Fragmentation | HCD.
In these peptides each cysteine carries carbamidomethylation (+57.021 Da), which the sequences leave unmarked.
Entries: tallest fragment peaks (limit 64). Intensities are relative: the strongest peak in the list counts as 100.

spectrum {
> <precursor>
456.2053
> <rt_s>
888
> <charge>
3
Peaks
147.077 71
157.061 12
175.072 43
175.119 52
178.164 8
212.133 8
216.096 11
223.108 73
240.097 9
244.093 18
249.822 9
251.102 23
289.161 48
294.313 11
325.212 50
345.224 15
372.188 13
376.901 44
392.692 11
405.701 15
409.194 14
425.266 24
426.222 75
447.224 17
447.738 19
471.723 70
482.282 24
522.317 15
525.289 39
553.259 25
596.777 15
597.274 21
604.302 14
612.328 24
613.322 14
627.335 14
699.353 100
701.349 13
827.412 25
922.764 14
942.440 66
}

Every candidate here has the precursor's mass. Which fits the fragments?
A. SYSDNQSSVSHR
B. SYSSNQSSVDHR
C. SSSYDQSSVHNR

Option C: SSSYDQSSVHNR. Number of matched b and y ions: 2 for A, 4 for B and 12 for C.

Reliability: confident
Peak identities: 699.353: y6; 426.222: y3; 223.108: int SY-28; 147.077: a2; 471.723: y8(2+); 942.440: y8; 175.119: y1; 289.161: y2; 175.072: b2; 525.289: y4; 827.412: y7; 553.259: y9(2+); 612.328: y5; 251.102: int SY; 597.274: y10(2+) iso1; 244.093: b3-18; 405.701: y7-17(2+); 596.777: y10(2+); 409.194: y3-17; 157.061: b2-18